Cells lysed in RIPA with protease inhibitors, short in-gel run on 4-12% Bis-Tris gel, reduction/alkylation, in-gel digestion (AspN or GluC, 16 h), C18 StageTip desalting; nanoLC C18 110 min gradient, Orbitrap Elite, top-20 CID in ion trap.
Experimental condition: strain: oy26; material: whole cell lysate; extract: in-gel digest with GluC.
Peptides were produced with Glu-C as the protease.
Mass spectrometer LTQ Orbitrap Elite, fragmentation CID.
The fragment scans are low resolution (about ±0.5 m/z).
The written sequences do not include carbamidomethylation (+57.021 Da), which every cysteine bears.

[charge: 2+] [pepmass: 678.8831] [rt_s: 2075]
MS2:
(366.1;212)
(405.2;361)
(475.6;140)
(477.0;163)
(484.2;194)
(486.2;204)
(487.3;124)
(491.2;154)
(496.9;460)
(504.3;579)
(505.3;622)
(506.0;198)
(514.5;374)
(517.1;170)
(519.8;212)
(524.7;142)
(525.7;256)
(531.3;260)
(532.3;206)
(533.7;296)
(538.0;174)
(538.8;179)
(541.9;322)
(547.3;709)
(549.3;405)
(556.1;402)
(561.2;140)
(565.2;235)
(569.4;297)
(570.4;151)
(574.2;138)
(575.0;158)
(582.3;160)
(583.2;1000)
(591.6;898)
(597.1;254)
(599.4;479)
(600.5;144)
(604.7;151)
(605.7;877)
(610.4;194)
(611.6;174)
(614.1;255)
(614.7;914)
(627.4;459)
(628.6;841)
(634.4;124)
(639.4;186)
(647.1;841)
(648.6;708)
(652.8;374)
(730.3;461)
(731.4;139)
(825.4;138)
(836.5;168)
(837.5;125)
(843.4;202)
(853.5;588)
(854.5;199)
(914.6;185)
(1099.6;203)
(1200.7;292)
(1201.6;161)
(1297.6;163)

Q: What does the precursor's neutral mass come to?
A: The expression (m/z − 1.00728) × 2 evaluates to 1355.752 Da.

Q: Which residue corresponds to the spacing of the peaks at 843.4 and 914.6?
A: Peak-to-peak difference 71.2; matches alanine (A), residue mass 71.0.

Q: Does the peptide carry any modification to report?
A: The answer is no.

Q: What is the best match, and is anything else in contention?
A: RTGKALPERTVE (prob. 99%)

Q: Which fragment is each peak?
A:
m/z 504.3: y4
m/z 505.3: b9++
m/z 610.4: b6-NH3
m/z 627.4: b6
m/z 730.3: y6
m/z 731.4: y6 M+1
m/z 836.5: b8-NH3
m/z 843.4: y7
m/z 853.5: b8
m/z 854.5: b8 M+1
m/z 914.6: y8
m/z 1099.6: y10
m/z 1200.7: y11
m/z 1201.6: y11 M+1

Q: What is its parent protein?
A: Homoisocitrate dehydrogenase (lys12, O14104), residues 54 to 65.

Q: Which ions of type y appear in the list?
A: y4, y6, y7, y8, y10 and y11.